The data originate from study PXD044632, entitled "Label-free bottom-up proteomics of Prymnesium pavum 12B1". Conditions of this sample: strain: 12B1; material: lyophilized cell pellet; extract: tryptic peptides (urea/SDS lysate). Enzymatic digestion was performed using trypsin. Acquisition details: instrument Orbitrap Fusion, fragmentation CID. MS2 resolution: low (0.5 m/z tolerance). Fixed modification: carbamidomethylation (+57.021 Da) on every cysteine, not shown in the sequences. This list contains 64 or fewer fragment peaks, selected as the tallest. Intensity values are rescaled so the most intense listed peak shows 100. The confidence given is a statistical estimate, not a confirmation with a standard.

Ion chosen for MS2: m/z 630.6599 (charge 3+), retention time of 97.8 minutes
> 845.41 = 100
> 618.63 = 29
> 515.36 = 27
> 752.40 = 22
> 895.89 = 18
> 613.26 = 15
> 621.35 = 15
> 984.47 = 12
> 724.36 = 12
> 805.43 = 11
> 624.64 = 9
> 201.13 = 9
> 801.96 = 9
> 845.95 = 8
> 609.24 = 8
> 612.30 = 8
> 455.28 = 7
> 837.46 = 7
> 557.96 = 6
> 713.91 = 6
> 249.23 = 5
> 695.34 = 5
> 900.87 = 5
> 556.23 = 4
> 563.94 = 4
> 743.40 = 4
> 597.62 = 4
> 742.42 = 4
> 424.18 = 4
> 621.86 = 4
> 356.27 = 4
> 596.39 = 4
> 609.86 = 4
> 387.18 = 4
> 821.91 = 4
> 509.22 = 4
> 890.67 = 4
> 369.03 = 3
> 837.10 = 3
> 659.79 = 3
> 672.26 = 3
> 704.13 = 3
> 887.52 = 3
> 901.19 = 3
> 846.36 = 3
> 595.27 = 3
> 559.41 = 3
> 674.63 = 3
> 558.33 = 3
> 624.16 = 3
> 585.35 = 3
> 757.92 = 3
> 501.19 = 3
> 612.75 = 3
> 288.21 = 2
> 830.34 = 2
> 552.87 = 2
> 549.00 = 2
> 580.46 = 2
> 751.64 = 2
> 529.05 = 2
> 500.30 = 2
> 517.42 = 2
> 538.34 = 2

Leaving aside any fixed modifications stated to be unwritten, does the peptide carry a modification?
Negative.

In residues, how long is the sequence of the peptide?
Its length is 18 residues.

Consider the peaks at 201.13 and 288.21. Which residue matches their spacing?
Observed difference: 87.08. Matching residue: serine (S). Residue mass: 87.03.

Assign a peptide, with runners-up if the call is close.
VTSVNAELGEFGGVFVHK [0.99]

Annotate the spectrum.
* 845.41 = y(16)++
* 752.40 = y(14)++
* 895.89 = y(17)++
* 624.64 = p-H2O+++
* 201.13 = b(2)
* 801.96 = y(15)++
* 695.34 = y(13)++
* 387.18 = b(4)
* 595.27 = y(11)++
* 288.21 = b(3)

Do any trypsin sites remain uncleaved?
None were missed.